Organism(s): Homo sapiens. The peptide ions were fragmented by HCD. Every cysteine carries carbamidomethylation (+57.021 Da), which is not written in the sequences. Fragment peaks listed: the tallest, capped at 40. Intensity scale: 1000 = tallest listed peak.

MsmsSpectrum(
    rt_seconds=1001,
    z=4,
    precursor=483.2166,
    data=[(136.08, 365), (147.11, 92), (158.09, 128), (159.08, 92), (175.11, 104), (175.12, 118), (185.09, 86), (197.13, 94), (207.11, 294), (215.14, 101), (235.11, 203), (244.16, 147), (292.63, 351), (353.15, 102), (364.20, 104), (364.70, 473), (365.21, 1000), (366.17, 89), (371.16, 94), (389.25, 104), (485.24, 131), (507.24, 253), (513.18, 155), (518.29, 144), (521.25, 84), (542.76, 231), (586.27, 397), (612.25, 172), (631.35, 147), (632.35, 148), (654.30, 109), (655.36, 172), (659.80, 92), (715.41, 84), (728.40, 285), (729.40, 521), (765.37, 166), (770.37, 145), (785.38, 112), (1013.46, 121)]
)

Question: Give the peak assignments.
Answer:
158.09  y1-17
175.12  y1
353.15  b3
371.16  b6-18^2
389.25  y3
507.24  y8^2
513.18  b4
518.29  y4
542.76  y9^2
586.27  y10^2
612.25  b5
655.36  y5
659.80  y11^2
770.37  y6
1013.46  y8

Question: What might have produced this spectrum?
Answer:
* TNHCVFSANEDHETIR (99%)

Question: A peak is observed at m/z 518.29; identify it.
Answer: The signal at m/z 518.29 is annotated y4: the last 4 residues (ETIR), charge 1+.

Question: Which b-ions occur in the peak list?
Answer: b3, b4 and b5.